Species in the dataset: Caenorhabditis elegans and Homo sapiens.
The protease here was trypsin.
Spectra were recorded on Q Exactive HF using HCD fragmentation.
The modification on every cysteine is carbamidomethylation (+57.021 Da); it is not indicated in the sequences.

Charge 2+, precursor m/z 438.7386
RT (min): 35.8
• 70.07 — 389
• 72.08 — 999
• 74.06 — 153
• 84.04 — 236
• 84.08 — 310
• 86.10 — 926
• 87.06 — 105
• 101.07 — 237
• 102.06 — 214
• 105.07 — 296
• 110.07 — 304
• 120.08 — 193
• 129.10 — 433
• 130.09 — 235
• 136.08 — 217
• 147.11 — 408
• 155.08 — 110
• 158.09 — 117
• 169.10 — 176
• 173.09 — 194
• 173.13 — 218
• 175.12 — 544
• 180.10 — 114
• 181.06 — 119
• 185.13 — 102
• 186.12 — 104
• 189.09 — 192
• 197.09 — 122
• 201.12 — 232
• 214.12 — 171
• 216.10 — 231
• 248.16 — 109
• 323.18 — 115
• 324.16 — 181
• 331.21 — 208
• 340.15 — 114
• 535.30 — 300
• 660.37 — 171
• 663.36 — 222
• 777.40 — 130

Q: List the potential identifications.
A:
1. VNQGFGVR - confident

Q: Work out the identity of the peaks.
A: Imm-V 72.08, y1 175.12, y5 535.30, Imm-Q 101.07, Imm-Q-NH3 84.04, y6 663.36, y3 331.21, Imm-F 120.08, b3-H2O 324.16, b2 214.12, y7 777.40, b2-NH3 197.09, y1-NH3 158.09, Imm-N 87.06, a2 186.12

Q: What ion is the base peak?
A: m/z 72.08: Imm-V, the immonium ion of valine.

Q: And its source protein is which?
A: Growth hormone-inducible transmembrane protein (CELE_K11H12.8, P91373, Caenorhabditis elegans), residues 43 to 50.